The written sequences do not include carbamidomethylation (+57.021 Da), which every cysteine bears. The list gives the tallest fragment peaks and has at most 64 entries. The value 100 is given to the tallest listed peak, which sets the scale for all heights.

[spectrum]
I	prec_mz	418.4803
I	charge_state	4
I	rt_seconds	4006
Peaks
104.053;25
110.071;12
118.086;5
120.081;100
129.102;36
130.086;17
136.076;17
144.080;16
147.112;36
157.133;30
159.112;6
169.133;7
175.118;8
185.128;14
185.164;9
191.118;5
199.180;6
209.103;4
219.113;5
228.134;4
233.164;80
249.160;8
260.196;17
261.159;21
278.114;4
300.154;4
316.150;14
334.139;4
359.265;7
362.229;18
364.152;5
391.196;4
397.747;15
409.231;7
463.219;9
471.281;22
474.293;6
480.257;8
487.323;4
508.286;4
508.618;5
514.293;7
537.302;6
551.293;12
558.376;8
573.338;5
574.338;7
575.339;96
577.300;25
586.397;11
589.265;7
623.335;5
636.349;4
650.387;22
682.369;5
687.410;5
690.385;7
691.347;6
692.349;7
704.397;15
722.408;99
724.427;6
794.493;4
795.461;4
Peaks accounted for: 147.112: y1 | 260.196: y2 | 487.323: y4 | 586.397: y5 | 362.229: y6 2+ | 794.493: y7 | 397.747: y7 2+ | 471.281: y8 2+ | 129.102: y1-H2O | 130.086: y1-NH3 | 104.053: imm M | 110.071: imm H | 120.081: imm F
Candidates: {"MKDQNLFAHVNLLK": "75%", "MKDQNIFAHVNLLK": "20%"}
These differ only by I and L, which have the same mass.
Measured neutral mass: 1669.892 Da

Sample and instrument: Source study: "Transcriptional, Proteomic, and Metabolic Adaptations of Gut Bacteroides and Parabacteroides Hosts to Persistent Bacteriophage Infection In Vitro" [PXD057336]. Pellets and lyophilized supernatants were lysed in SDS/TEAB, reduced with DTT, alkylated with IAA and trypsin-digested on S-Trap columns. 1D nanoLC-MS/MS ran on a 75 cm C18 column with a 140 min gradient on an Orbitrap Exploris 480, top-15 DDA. Protease for the digest: trypsin. Setup: Orbitrap Exploris 480, HCD.